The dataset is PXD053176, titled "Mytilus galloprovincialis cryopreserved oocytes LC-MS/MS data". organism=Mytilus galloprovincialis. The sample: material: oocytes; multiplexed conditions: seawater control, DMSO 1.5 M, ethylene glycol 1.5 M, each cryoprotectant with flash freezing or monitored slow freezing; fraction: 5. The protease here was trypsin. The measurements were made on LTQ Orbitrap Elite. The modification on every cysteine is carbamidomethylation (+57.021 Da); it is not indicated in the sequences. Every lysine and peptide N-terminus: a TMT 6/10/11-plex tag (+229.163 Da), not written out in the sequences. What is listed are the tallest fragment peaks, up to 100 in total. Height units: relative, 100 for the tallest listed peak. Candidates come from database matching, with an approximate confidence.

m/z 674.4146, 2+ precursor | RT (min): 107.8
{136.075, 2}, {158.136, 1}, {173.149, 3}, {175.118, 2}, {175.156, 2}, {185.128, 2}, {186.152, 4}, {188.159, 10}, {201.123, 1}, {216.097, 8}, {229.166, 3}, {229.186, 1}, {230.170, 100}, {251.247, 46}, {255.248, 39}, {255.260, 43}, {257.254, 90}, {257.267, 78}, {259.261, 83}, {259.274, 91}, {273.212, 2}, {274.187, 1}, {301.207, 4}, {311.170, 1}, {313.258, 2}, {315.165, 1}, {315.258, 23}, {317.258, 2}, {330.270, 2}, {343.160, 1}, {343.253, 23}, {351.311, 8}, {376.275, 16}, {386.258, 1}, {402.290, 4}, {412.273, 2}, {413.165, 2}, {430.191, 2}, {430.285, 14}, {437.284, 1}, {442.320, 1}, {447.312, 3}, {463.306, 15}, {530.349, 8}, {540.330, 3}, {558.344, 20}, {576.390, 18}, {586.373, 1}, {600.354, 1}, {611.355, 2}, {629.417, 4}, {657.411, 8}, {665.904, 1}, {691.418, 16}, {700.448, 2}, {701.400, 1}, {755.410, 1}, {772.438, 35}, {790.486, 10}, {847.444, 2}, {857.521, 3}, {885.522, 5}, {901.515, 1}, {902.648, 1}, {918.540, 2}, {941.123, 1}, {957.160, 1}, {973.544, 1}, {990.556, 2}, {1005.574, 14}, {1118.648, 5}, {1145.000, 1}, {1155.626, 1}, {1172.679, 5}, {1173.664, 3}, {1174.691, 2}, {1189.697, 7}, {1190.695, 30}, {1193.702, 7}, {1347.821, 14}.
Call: LSQVDLSK (99%)
PTMs: only the fixed ones; Cleavages seen: 7 of 7; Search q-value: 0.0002; Protein's organism: Mytilus galloprovincialis; Residues whose order the peaks leave open: none
Annotation: 230.170 whole tag | 315.165 internal SQV | 315.258 a1 | 343.160 internal QVD | 343.253 b1 | 376.275 y1 | 402.290 a2 | 412.273 b2-H2O | 430.191 internal SQVD | 430.285 b2 | 463.306 y2 | 530.349 a3 | 540.330 b3-H2O | 558.344 b3 | 576.390 y3 | 629.417 a4 | 657.411 b4 | 665.904 precursor-NH3^2+ | 691.418 y4 | 755.410 b5-NH3 | 772.438 b5 | 790.486 y5 | 857.521 a6 | 885.522 b6 | 901.515 y6-NH3 | 918.540 y6 | 1005.574 y7 | 1347.821 precursor